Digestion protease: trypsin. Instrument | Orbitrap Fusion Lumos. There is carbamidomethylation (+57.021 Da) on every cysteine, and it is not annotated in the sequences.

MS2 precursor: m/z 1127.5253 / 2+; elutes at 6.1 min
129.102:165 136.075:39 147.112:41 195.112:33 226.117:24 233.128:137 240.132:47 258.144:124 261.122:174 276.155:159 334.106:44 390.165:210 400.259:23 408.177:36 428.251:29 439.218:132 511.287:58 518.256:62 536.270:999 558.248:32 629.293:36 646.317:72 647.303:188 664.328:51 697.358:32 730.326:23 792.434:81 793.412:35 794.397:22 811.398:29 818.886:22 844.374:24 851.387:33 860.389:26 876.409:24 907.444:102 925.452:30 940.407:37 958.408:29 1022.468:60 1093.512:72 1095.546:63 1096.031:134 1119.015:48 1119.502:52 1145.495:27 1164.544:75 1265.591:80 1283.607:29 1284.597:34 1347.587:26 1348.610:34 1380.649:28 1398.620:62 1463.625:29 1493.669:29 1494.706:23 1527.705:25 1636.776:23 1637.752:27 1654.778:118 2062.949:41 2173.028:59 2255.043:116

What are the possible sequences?
- KLGEM[+15.9949]WNNTAADDKQPYEK - almost certain, 99%

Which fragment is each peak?
y1-H2O+ at 129.102, immonium Y at 136.075, y1+ at 147.112, int. QP at 226.117, int. PY-CO at 233.128, y2-H2O+ at 258.144, int. PY at 261.122, y2+ at 276.155, int. GEM[+15.9949] at 334.106, int. PYE at 390.165, b4+ at 428.251, y3+ at 439.218, b5-CH4SO+ at 511.287, y4-H2O+ at 518.256, y4+ at 536.270, b5-NH3+ at 558.248, y5-H2O+ at 646.317, y5-NH3+ at 647.303, y5+ at 664.328, y6+ at 792.434, b15-NH3++ at 851.387, y7+ at 907.444, b8-CH4SO+ at 925.452, y8+ at 1022.468, y9+ at 1093.512, precursor-NH3++ at 1119.015, y10+ at 1164.544, y11+ at 1265.591, b12+ at 1347.587, b13-CH4SO+ at 1398.620, y13+ at 1493.669, b15-CH4SO+ at 1654.778